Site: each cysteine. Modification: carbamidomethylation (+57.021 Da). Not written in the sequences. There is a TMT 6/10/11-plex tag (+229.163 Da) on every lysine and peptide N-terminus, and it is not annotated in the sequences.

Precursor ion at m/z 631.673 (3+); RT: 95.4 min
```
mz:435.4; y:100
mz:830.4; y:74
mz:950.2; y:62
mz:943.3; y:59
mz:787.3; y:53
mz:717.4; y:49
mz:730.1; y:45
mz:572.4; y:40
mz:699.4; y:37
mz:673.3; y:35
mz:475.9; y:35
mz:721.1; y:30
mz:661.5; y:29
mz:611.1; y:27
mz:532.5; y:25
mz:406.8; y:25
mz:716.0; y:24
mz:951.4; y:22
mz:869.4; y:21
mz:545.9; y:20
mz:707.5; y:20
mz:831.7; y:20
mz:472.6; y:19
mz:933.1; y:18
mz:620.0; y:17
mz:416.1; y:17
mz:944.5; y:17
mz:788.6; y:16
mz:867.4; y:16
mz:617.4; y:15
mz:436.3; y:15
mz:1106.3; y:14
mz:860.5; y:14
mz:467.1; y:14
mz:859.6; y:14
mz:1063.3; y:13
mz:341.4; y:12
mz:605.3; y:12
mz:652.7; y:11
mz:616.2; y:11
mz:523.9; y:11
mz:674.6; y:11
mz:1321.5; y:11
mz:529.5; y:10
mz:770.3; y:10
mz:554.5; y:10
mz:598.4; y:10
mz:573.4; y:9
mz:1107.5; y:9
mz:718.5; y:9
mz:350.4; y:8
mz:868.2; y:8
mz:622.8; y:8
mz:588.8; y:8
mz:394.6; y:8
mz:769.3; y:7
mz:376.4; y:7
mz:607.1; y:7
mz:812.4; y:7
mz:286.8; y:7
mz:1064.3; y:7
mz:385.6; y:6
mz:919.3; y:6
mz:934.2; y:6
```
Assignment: GELSTLLYNTHPYR (99%)
Modified residues: only the fixed ones
Elemental formula: C83[13C]4H134N21[15N]O25
Theoretical neutral mass: 1891.9995 Da
Explained intensity: 64%
Cleavages seen: 10 of 13
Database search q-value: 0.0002
Protein match: GPI-anchor transamidase component PIGT (PIGT, Q969N2)
Position in protein: 366-379
Organism: Homo sapiens
Measured neutral mass: 1891.997 Da
Ion assignments: 286.8 is y4^2 | 416.1 is b2 | 435.4 is y3 | 436.3 is y3 M+1 | 472.6 is b7^2 | 475.9 is y7^2 | 529.5 is b3 | 532.5 is y8^2 | 572.4 is y4 | 573.4 is y4 M+1 | 588.8 is y9^2 | 598.4 is b4-18 | 611.1 is b9^2 | 616.2 is b4 | 661.5 is b10^2 | 673.3 is y5 | 699.4 is b5-18 | 717.4 is b5 | 718.5 is b5 M+1 | 730.1 is b11^2 | 787.3 is y6 | 812.4 is b6-18 | 830.4 is b6 | 943.3 is b7 | 944.5 is b7 M+1 | 950.2 is y7 | 951.4 is y7 M+1 | 1321.5 is b10

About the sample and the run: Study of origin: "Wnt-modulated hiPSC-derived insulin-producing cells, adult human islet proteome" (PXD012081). Organism of origin: Homo sapiens. Peptides were produced with trypsin as the protease. Tandem mass spectra were obtained on Orbitrap Fusion by means of CID fragmentation. Fragment masses are of low resolution, good to about 0.5 m/z.